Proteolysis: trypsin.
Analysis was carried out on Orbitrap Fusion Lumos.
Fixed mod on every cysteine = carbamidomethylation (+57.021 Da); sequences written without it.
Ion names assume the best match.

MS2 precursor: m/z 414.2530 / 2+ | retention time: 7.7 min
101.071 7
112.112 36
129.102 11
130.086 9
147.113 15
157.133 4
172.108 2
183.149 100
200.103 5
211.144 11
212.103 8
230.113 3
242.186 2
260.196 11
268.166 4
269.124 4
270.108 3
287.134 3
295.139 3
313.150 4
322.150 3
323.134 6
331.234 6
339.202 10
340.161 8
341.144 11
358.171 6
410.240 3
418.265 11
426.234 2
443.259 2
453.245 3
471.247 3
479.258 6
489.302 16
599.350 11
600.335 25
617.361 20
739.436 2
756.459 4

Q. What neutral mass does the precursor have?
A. Take the m/z, subtract 1.00728, multiply what remains by 2, and you get 826.491 Da.

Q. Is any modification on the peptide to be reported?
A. Negative.

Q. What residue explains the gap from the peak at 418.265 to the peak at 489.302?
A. Observed 71.037, residue mass 71.037, matched to alanine (A).

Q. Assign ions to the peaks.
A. y1 +K 147.113 | y2 +L 260.196 | y4 +GT 418.265 | y5 +A 489.302 | y8 +VAP 756.459 | b4 339.202 | b5 +A 410.240 | y1-H2O 129.102 | y1-NH3 130.086 | y2-H2O 242.186 | y8-NH3 739.436 | int(AGT-H2O) 212.103 | int(AGT) 230.113 | int(VAP) 268.166

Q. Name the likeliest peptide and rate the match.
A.
1. AVAPAGTLK	90%

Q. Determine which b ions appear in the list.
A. b4 and b5.

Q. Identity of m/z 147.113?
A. m/z: 147.113 | Ion: y1 | Description: the last residue (K), charge 1+

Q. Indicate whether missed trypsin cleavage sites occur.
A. None.